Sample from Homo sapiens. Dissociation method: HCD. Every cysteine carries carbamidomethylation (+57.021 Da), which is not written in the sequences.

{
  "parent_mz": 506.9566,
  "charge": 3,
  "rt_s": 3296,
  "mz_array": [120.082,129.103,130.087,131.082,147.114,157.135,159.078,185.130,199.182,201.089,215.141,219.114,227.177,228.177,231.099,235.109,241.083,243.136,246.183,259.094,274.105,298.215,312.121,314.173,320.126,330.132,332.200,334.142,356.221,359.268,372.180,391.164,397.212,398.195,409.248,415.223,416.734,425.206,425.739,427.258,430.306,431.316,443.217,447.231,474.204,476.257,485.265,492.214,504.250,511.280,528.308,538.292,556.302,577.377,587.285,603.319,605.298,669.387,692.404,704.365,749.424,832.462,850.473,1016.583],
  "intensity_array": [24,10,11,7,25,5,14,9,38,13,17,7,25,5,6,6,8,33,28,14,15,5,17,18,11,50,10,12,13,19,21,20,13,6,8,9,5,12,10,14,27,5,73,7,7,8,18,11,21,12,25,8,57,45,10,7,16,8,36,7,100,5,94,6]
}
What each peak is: 147.114 (y1), 246.183 (y2), 359.268 (y3), 430.306 (y4), 577.377 (y5), 692.404 (y6), 749.424 (y7), 850.473 (y8), 425.739 (y8^2), 227.177 (b2), 356.221 (b3), 485.265 (b4), 556.302 (b5), 669.387 (b6), 129.103 (y1-H2O), 130.087 (y1-NH3), 832.462 (y8-H2O), 416.734 (y8-H2O^2), 1016.583 (y10-H2O), 538.292 (b5-H2O), 199.182 (a2), 528.308 (a5), 131.082 (TG-CO internal), 157.135 (AI-CO internal), 159.078 (TG internal), 185.130 (AI internal), 201.089 (EA internal), 215.141 (IT internal), 219.114 (FA internal), 231.099 (EE-CO internal), 241.083 (EE-H2O internal), 243.136 (LE internal), 259.094 (EE internal), 274.105 (TGD internal), 312.121 (EEA-H2O internal), 314.173 (EAI internal), 320.126 (GDF internal), 330.132 (EEA internal), 332.200 (FAL internal), 334.142 (DFA internal), 372.180 (LEE internal), 391.164 (GDFA internal), 415.223 (EAIT internal), 443.217 (LEEA internal), 120.082 (imm. F)
Match: ILEEAITGDFALVK (confidence 0.99)
Elemental formula: C70H115N15O22 | Error: +9.1 ppm | Intensity explained: 85% | Protein match: Succinyl-CoA:3-ketoacid coenzyme A transferase 1, mitochondrial (OXCT1, P55809) | Location: 198-211 | Taxon: Homo sapiens | Order not shown by the fragments: none